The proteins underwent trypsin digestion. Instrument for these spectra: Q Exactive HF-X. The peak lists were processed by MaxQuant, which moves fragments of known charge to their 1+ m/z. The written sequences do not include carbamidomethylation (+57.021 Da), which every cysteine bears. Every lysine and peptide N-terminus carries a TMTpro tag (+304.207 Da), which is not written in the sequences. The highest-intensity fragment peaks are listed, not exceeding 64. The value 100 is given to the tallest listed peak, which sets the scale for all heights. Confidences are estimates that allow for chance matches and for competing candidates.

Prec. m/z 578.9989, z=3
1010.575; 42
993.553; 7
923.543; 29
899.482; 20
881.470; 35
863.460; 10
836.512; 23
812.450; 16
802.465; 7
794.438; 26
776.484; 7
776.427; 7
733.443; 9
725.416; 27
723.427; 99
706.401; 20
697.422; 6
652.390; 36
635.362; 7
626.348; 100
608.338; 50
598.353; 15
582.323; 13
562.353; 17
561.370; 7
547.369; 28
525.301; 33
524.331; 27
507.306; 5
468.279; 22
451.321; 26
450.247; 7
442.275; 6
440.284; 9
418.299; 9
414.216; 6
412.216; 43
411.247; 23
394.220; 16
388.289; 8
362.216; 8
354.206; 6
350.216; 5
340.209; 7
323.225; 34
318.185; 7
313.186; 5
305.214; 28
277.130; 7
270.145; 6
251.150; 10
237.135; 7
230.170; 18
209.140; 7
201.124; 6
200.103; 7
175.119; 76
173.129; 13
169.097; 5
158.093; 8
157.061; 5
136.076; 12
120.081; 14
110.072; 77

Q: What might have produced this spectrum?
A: YGTVSSIAQLHVR
Assignment confidence: firm

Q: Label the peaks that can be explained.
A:
110.072: Imm-H
136.076: Imm-Y
158.093: y1-NH3
173.129: TV-CO internal
175.119: y1
200.103: AQ internal
201.124: TV internal
209.140: HV-CO internal
237.135: HV internal
251.150: LH internal
305.214: intact tag
313.186: IAQ internal
318.185: y5-NH3++
350.216: LHV internal
362.216: y6++
394.220: y3-NH3
411.247: y3
440.284: a1
450.247: AQLH internal
468.279: b1
507.306: y4-NH3
524.331: y4
525.301: b2
598.353: a3
608.338: b3-H2O
626.348: b3
635.362: y5-NH3
652.390: y5
697.422: a4
706.401: y6-NH3
723.427: y6
725.416: b4
794.438: b5-H2O
812.450: b5
836.512: y7
881.470: b6-H2O
899.482: b6
923.543: y8
993.553: y9-NH3
1010.575: y9